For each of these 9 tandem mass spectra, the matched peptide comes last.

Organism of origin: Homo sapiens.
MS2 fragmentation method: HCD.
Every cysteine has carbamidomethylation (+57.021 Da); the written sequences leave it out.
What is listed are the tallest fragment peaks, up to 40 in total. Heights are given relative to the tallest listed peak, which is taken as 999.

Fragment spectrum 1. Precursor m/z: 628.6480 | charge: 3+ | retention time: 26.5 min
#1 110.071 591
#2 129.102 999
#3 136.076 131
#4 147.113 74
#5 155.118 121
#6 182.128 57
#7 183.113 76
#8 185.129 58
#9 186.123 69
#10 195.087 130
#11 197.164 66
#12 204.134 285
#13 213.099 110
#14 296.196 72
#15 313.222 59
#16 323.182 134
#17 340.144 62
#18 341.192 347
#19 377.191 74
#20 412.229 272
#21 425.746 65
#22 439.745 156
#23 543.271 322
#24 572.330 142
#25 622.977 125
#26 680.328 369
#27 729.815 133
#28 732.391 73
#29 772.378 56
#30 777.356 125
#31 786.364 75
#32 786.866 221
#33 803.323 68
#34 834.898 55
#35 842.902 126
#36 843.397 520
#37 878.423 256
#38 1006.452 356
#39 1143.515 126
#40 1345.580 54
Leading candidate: KALLNNSHYYHMAHGK
Reliability: high
Peak assignments:
#1 110.071 591 = Imm-H
#2 129.102 999 = y1-18
#3 136.076 131 = Imm-Y
#4 147.113 74 = y1
#5 155.118 121 = ?
#6 182.128 57 = b2-18
#7 183.113 76 = b2-17
#8 185.129 58 = AL internal
#9 186.123 69 = y2-18
#10 195.087 130 = HG internal
#11 197.164 66 = ?
#12 204.134 285 = y2
#13 213.099 110 = ?
#14 296.196 72 = b3-17
#15 313.222 59 = b3
#16 323.182 134 = y3-18
#17 340.144 62 = HMA internal
#18 341.192 347 = y3
#19 377.191 74 = ?
#20 412.229 272 = y4
#21 425.746 65 = ?
#22 439.745 156 = b8^2
#23 543.271 322 = y5
#24 572.330 142 = ?
#25 622.977 125 = precursor-17^3
#26 680.328 369 = y6
#27 729.815 133 = y12^2
#28 732.391 73 = ?
#29 772.378 56 = b13^2
#30 777.356 125 = y13-18^2
#31 786.364 75 = y13^2
#32 786.866 221 = ?
#33 803.323 68 = ?
#34 834.898 55 = ?
#35 842.902 126 = y14^2
#36 843.397 520 = y7
#37 878.423 256 = y15^2
#38 1006.452 356 = y8
#39 1143.515 126 = y9
#40 1345.580 54 = ?

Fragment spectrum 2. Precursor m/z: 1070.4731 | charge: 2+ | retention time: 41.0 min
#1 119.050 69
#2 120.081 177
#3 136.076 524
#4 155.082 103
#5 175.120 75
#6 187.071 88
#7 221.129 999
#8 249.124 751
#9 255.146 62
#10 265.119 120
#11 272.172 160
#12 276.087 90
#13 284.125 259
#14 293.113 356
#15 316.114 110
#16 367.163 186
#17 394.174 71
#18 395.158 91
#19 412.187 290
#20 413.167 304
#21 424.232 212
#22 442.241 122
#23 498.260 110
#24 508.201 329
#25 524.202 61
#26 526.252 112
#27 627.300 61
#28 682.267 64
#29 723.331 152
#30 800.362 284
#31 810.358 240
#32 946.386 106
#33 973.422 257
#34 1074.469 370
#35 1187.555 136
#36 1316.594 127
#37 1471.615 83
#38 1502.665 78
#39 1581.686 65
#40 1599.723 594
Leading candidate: TFYEPGEEITYSCKPGYV
Reliability: fairly high
Peak assignments:
#1 119.050 69 = ?
#2 120.081 177 = Imm-F
#3 136.076 524 = Imm-Y
#4 155.082 103 = PG internal
#5 175.120 75 = ?
#6 187.071 88 = GE internal
#7 221.129 999 = a2
#8 249.124 751 = b2
#9 255.146 62 = ?
#10 265.119 120 = ?
#11 272.172 160 = ?
#12 276.087 90 = ?
#13 284.125 259 = ?
#14 293.113 356 = ?
#15 316.114 110 = ?
#16 367.163 186 = ?
#17 394.174 71 = b3-18
#18 395.158 91 = ?
#19 412.187 290 = b3
#20 413.167 304 = ?
#21 424.232 212 = ?
#22 442.241 122 = ?
#23 498.260 110 = ?
#24 508.201 329 = ?
#25 524.202 61 = ?
#26 526.252 112 = ?
#27 627.300 61 = ?
#28 682.267 64 = ?
#29 723.331 152 = y12^2
#30 800.362 284 = y14^2
#31 810.358 240 = y7
#32 946.386 106 = ?
#33 973.422 257 = y8
#34 1074.469 370 = y9
#35 1187.555 136 = y10
#36 1316.594 127 = y11
#37 1471.615 83 = ?
#38 1502.665 78 = y13
#39 1581.686 65 = y14-18
#40 1599.723 594 = y14

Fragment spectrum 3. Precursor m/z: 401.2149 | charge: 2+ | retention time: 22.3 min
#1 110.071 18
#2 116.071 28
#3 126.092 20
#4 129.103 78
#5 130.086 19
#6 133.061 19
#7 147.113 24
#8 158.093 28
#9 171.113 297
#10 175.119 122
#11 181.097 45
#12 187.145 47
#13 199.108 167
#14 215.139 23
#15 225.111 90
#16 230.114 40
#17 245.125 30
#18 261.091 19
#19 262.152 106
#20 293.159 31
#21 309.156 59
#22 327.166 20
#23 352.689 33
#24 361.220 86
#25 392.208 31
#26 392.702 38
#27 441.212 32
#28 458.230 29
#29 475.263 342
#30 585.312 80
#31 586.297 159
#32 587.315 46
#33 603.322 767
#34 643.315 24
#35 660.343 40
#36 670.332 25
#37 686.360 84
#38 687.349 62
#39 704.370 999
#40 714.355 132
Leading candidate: PTQNVSR
Reliability: high
Peak assignments:
#1 110.071 18 = ?
#2 116.071 28 = ?
#3 126.092 20 = ?
#4 129.103 78 = ?
#5 130.086 19 = ?
#6 133.061 19 = ?
#7 147.113 24 = ?
#8 158.093 28 = y1-17
#9 171.113 297 = a2
#10 175.119 122 = y1
#11 181.097 45 = b2-18
#12 187.145 47 = ?
#13 199.108 167 = b2
#14 215.139 23 = ?
#15 225.111 90 = ?
#16 230.114 40 = TQ internal
#17 245.125 30 = y2-17
#18 261.091 19 = ?
#19 262.152 106 = y2
#20 293.159 31 = y5-18^2
#21 309.156 59 = b3-18
#22 327.166 20 = b3
#23 352.689 33 = y6^2
#24 361.220 86 = y3
#25 392.208 31 = precursor-18^2
#26 392.702 38 = precursor-17^2
#27 441.212 32 = b4
#28 458.230 29 = ?
#29 475.263 342 = y4
#30 585.312 80 = y5-18
#31 586.297 159 = y5-17
#32 587.315 46 = ?
#33 603.322 767 = y5
#34 643.315 24 = ?
#35 660.343 40 = ?
#36 670.332 25 = ?
#37 686.360 84 = y6-18
#38 687.349 62 = y6-17
#39 704.370 999 = y6
#40 714.355 132 = ?

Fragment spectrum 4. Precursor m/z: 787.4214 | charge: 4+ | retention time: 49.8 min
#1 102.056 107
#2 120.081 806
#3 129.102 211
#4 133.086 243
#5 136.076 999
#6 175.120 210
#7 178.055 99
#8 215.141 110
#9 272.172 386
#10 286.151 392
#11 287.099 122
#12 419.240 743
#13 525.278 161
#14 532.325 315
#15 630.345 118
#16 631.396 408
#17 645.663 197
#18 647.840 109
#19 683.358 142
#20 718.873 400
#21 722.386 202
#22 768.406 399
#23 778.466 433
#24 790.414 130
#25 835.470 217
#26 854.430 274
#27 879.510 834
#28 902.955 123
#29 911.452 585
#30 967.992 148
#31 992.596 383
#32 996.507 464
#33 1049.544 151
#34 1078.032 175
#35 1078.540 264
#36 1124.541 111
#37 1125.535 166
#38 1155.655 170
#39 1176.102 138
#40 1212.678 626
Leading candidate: REPPLELKDTDAAVGDNIGYITFVLFPR
Reliability: high
Peak assignments:
#1 102.056 107 = Imm-E
#2 120.081 806 = Imm-F
#3 129.102 211 = ?
#4 133.086 243 = ?
#5 136.076 999 = Imm-Y
#6 175.120 210 = y1
#7 178.055 99 = ?
#8 215.141 110 = IT internal
#9 272.172 386 = y2
#10 286.151 392 = b2
#11 287.099 122 = GDN internal
#12 419.240 743 = y3
#13 525.278 161 = ?
#14 532.325 315 = y4
#15 630.345 118 = ?
#16 631.396 408 = y5
#17 645.663 197 = b18^3
#18 647.840 109 = b11^2
#19 683.358 142 = b12^2
#20 718.873 400 = b13^2
#21 722.386 202 = b6
#22 768.406 399 = b14^2
#23 778.466 433 = y6
#24 790.414 130 = b22^3
#25 835.470 217 = b7
#26 854.430 274 = b16^2
#27 879.510 834 = y7
#28 902.955 123 = ?
#29 911.452 585 = b17^2
#30 967.992 148 = b18^2
#31 992.596 383 = y8
#32 996.507 464 = b19^2
#33 1049.544 151 = ?
#34 1078.032 175 = b20^2
#35 1078.540 264 = b20^2 13C
#36 1124.541 111 = ?
#37 1125.535 166 = ?
#38 1155.655 170 = y9
#39 1176.102 138 = b22-18^2
#40 1212.678 626 = y10

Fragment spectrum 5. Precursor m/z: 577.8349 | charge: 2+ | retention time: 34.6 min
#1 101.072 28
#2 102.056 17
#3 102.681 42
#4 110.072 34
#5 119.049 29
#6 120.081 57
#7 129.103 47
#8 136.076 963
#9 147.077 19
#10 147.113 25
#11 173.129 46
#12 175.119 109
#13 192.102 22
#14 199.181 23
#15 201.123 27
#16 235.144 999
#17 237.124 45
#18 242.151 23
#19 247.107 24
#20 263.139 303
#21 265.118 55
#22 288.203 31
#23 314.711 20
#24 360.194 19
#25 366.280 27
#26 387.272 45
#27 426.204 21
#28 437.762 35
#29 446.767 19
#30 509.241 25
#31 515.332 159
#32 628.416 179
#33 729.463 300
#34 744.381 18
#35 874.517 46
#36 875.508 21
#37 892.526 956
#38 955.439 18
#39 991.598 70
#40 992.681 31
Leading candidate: YVYTIQVLR
Reliability: high
Peak assignments:
#1 101.072 28 = Imm-Q
#2 102.056 17 = ?
#3 102.681 42 = ?
#4 110.072 34 = ?
#5 119.049 29 = ?
#6 120.081 57 = ?
#7 129.103 47 = ?
#8 136.076 963 = Imm-Y
#9 147.077 19 = ?
#10 147.113 25 = ?
#11 173.129 46 = ?
#12 175.119 109 = y1
#13 192.102 22 = ?
#14 199.181 23 = ?
#15 201.123 27 = ?
#16 235.144 999 = a2
#17 237.124 45 = YT-28 internal
#18 242.151 23 = IQ internal
#19 247.107 24 = YT-18 internal
#20 263.139 303 = b2
#21 265.118 55 = YT internal
#22 288.203 31 = y2
#23 314.711 20 = y5^2
#24 360.194 19 = ?
#25 366.280 27 = ?
#26 387.272 45 = y3
#27 426.204 21 = b3
#28 437.762 35 = y7-18^2
#29 446.767 19 = y7^2
#30 509.241 25 = b4-18
#31 515.332 159 = y4
#32 628.416 179 = y5
#33 729.463 300 = y6
#34 744.381 18 = ?
#35 874.517 46 = y7-18
#36 875.508 21 = y7-17
#37 892.526 956 = y7
#38 955.439 18 = ?
#39 991.598 70 = y8
#40 992.681 31 = ?

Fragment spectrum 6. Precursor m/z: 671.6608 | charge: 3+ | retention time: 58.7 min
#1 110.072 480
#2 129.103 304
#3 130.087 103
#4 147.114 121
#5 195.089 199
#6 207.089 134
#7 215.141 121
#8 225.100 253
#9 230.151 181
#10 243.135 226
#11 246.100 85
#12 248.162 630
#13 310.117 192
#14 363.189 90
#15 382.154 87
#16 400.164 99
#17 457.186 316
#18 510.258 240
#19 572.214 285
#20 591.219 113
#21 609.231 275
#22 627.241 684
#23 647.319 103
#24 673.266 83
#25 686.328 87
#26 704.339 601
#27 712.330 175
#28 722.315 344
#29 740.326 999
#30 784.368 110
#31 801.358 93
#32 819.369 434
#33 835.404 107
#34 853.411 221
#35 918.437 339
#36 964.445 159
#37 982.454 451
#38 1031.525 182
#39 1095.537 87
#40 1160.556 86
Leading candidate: HSTEGDILELVDGHFDTK
Reliability: high
Peak assignments:
#1 110.072 480 = Imm-H
#2 129.103 304 = y1-18
#3 130.087 103 = y1-17
#4 147.114 121 = y1
#5 195.089 199 = GH internal
#6 207.089 134 = b2-18
#7 215.141 121 = LE-28 internal
#8 225.100 253 = b2
#9 230.151 181 = y2-18
#10 243.135 226 = LE internal
#11 246.100 85 = ?
#12 248.162 630 = y2
#13 310.117 192 = DGH internal
#14 363.189 90 = y3
#15 382.154 87 = ?
#16 400.164 99 = HFD internal
#17 457.186 316 = DGHF internal
#18 510.258 240 = y4
#19 572.214 285 = ?
#20 591.219 113 = ?
#21 609.231 275 = b6-18
#22 627.241 684 = b6
#23 647.319 103 = y5
#24 673.266 83 = ?
#25 686.328 87 = y6-18
#26 704.339 601 = y6
#27 712.330 175 = a7
#28 722.315 344 = b7-18
#29 740.326 999 = b7
#30 784.368 110 = ?
#31 801.358 93 = y7-18
#32 819.369 434 = y7
#33 835.404 107 = b8-18
#34 853.411 221 = b8
#35 918.437 339 = y8
#36 964.445 159 = b9-18
#37 982.454 451 = b9
#38 1031.525 182 = y9
#39 1095.537 87 = b10
#40 1160.556 86 = y10

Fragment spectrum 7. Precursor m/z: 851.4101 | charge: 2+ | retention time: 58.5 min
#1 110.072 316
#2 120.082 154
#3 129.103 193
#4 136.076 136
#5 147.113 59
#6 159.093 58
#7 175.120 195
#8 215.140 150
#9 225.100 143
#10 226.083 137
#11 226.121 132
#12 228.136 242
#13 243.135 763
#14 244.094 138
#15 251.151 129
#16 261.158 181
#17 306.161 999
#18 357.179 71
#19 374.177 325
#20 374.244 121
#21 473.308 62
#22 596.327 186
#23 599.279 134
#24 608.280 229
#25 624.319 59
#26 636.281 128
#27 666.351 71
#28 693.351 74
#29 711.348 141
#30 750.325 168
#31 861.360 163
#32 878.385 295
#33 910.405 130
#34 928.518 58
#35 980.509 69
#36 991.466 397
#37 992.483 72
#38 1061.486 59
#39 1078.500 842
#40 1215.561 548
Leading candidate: LEMIHSIQNSQDMR
Reliability: high
Peak assignments:
#1 110.072 316 = Imm-H
#2 120.082 154 = ?
#3 129.103 193 = ?
#4 136.076 136 = ?
#5 147.113 59 = ?
#6 159.093 58 = ?
#7 175.120 195 = y1
#8 215.140 150 = a2
#9 225.100 143 = HS internal
#10 226.083 137 = ?
#11 226.121 132 = ?
#12 228.136 242 = ?
#13 243.135 763 = b2
#14 244.094 138 = QD internal
#15 251.151 129 = IH internal
#16 261.158 181 = ?
#17 306.161 999 = y2
#18 357.179 71 = ?
#19 374.177 325 = b3
#20 374.244 121 = ?
#21 473.308 62 = ?
#22 596.327 186 = a5
#23 599.279 134 = y10-18^2
#24 608.280 229 = y10^2
#25 624.319 59 = b5
#26 636.281 128 = y5
#27 666.351 71 = ?
#28 693.351 74 = ?
#29 711.348 141 = b6
#30 750.325 168 = y6
#31 861.360 163 = y7-17
#32 878.385 295 = y7
#33 910.405 130 = ?
#34 928.518 58 = ?
#35 980.509 69 = ?
#36 991.466 397 = y8
#37 992.483 72 = ?
#38 1061.486 59 = ?
#39 1078.500 842 = y9
#40 1215.561 548 = y10

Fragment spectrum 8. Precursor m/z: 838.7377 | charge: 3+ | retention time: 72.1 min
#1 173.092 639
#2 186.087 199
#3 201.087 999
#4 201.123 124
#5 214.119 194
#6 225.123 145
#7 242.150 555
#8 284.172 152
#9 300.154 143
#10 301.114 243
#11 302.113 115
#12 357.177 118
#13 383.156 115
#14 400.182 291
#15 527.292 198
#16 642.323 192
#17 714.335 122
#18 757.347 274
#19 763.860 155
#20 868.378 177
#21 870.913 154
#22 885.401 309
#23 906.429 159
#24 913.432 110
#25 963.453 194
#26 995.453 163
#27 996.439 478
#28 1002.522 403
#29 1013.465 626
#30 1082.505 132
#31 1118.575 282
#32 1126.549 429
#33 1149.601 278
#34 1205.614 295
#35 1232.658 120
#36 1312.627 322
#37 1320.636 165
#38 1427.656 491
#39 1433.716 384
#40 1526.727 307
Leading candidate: [Carbamyl]-VFAEVNADVVDWIQQDDGSVHK
Reliability: high
Peak assignments:
#1 173.092 639 = AE-28 internal
#2 186.087 199 = NA internal
#3 201.087 999 = AE internal
#4 201.123 124 = ?
#5 214.119 194 = VN internal
#6 225.123 145 = ?
#7 242.150 555 = IQ internal
#8 284.172 152 = y2
#9 300.154 143 = AEV internal
#10 301.114 243 = NAD internal
#11 302.113 115 = DW internal
#12 357.177 118 = ?
#13 383.156 115 = ?
#14 400.182 291 = VNAD internal
#15 527.292 198 = y5
#16 642.323 192 = y6
#17 714.335 122 = y12^2
#18 757.347 274 = y7
#19 763.860 155 = y13^2
#20 868.378 177 = y8-17
#21 870.913 154 = y15^2
#22 885.401 309 = y8
#23 906.429 159 = y16^2
#24 913.432 110 = ?
#25 963.453 194 = y17^2
#26 995.453 163 = y9-18
#27 996.439 478 = y9-17
#28 1002.522 403 = ?
#29 1013.465 626 = y9
#30 1082.505 132 = ?
#31 1118.575 282 = ?
#32 1126.549 429 = y10
#33 1149.601 278 = ?
#34 1205.614 295 = ?
#35 1232.658 120 = ?
#36 1312.627 322 = y11
#37 1320.636 165 = ?
#38 1427.656 491 = y12
#39 1433.716 384 = ?
#40 1526.727 307 = y13

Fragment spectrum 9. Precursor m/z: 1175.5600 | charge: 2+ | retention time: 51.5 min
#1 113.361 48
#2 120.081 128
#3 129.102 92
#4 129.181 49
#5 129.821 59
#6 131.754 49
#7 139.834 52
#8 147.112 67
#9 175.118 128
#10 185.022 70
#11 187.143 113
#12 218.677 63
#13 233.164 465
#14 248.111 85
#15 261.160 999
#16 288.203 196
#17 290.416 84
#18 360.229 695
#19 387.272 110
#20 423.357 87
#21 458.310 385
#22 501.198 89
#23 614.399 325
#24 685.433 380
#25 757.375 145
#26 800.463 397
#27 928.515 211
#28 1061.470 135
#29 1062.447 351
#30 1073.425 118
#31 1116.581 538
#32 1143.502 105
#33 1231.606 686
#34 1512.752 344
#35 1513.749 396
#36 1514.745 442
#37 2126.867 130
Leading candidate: IFVVN[Deamidated]DSEDVDGMQDAGVAVLR
Reliability: fairly high
Runners-up: IFVVNDSEDVDGMQDAGVAVLR as its M+1 isotope (very low)
Deamidation and a 13C precursor both add about 1 Da.
Peak assignments (first sequence):
#1 113.361 48 = ?
#2 120.081 128 = Imm-F
#3 129.102 92 = ?
#4 129.181 49 = ?
#5 129.821 59 = ?
#6 131.754 49 = ?
#7 139.834 52 = ?
#8 147.112 67 = ?
#9 175.118 128 = y1
#10 185.022 70 = ?
#11 187.143 113 = ?
#12 218.677 63 = ?
#13 233.164 465 = a2
#14 248.111 85 = ?
#15 261.160 999 = b2
#16 288.203 196 = y2
#17 290.416 84 = ?
#18 360.229 695 = b3
#19 387.272 110 = y3
#20 423.357 87 = ?
#21 458.310 385 = y4
#22 501.198 89 = ?
#23 614.399 325 = y6
#24 685.433 380 = y7
#25 757.375 145 = ?
#26 800.463 397 = y8
#27 928.515 211 = y9
#28 1061.470 135 = ?
#29 1062.447 351 = ?
#30 1073.425 118 = ?
#31 1116.581 538 = y11
#32 1143.502 105 = ?
#33 1231.606 686 = y12
#34 1512.752 344 = ?
#35 1513.749 396 = ?
#36 1514.745 442 = ?
#37 2126.867 130 = ?